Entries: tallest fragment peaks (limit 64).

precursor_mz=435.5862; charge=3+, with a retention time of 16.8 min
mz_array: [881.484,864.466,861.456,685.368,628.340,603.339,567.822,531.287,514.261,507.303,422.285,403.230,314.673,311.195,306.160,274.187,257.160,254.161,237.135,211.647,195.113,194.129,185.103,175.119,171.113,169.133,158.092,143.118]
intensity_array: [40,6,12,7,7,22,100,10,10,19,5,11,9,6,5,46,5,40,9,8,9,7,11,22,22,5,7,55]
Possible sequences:
#1 VAPRPVGPQEVR | secure, 99%
Mods: none
Precursor mass error: +0.5 ppm
Matched intensity: 85%
Bonds covered: 9 of 11
Taxon: Mus musculus
Order taken from the database: P3-R4, P5-V6
Ion assignments: {"y1": 175.119, "y2": 274.187, "y3": 403.230, "y4": 531.287, "y5": 628.340, "y5++": 314.673, "y6": 685.368, "y8": 881.484, "y10++": 567.822, "y11++": 603.339, "b2": 171.113, "y1-NH3": 158.092, "y2-NH3": 257.160, "y4-NH3": 514.261, "y5-NH3++": 306.160, "a2": 143.118, "internal PR": 254.161, "internal PRPVG": 507.303}

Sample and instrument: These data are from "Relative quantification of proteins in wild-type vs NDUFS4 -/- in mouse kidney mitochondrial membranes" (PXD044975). This sample is of Mus musculus origin. Sample conditions: material: kidney mitochondrial membranes; genotype: wild type; health: healthy; time: age 4-5 weeks. Enzyme used for proteolysis: trypsin. These are HCD spectra acquired on Q Exactive HF.